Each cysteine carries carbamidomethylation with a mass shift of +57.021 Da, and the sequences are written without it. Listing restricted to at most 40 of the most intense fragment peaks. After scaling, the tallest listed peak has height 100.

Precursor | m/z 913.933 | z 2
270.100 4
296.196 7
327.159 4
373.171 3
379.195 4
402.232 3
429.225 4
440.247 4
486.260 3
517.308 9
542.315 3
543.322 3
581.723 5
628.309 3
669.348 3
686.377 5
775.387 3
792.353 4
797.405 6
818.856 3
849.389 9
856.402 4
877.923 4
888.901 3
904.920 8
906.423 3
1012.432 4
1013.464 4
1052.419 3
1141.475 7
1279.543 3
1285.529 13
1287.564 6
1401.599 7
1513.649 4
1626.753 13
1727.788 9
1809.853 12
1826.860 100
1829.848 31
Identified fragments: 517.308 is y4, 792.353 is y6, 849.389 is y7, 1012.432 is y8, 1141.475 is y9, 1285.529 is y11, 1513.649 is y13, 1626.753 is y14, 1727.788 is y15, 542.315 is b5, 686.377 is b7, 296.196 is b3-H2O, 797.405 is b8-H2O, 904.920 is precursor-H2O 2+, 373.171 is LDGS internal
Matches: {"VTLLDGSEYGCDVDKR": 0.99}
Mods: only the fixed ones
Chemical formula: C76H123N21O29S
Calculated mass: 1825.8516 Da
Backbone bonds with an ion: 9 of 15
Measured neutral mass: 1825.851 Da
Order not fixed by the main ion series: L4-D5, G6-S7, C11-D12, V13-R16

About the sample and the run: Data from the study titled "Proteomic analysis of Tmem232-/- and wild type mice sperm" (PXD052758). Organism: Mus musculus. Sample conditions: material: sperm from caudal epididymis; time: 8 weeks old; multiplexed genotypes: Tmem232 knockout and wild type. Peptides were produced with trypsin as the protease. Acquisition was done on timsTOF Pro. Peaks come from MaxQuant's processed lists, in which most multiply charged fragments are given as 1+.